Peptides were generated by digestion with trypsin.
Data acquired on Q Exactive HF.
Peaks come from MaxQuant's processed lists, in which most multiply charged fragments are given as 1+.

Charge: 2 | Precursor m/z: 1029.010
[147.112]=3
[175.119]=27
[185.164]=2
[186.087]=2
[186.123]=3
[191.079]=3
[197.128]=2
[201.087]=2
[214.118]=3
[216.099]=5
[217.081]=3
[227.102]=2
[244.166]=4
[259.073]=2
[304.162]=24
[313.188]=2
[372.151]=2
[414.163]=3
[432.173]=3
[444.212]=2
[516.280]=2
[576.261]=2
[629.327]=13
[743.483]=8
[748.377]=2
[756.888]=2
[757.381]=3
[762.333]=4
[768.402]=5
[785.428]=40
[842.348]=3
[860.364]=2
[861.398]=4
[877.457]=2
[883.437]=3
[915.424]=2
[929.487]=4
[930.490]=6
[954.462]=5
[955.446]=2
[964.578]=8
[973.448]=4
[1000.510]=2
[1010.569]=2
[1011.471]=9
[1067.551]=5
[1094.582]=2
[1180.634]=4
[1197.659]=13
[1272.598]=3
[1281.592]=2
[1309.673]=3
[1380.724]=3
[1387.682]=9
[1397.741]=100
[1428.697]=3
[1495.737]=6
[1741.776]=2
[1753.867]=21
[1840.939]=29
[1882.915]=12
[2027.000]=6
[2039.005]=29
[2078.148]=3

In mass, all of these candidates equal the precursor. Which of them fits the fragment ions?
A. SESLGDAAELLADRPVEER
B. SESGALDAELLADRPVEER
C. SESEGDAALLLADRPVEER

Option B: SESGALDAELLADRPVEER.

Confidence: 99%
Assigned peaks:
175.119: y1
197.128: internal PV
201.087: internal AE
216.099: internal SGA
217.081: b2
304.162: y2
414.163: b5-H2O
432.173: b5
629.327: y5
748.377: y13-NH3 2+
756.888: y13 2+
768.402: y6-NH3
785.428: y6
842.348: b9-H2O
860.364: b9
877.457: y16 2+
954.462: y8-NH3
955.446: b10-H2O
973.448: b10
1067.551: y9-NH3
1180.634: y10-NH3
1197.659: y10
1272.598: b13
1309.673: y11-NH3
1380.724: y12-NH3
1397.741: y12
1428.697: b14
1495.737: y13-NH3
1753.867: b17
1840.939: y17
1882.915: b18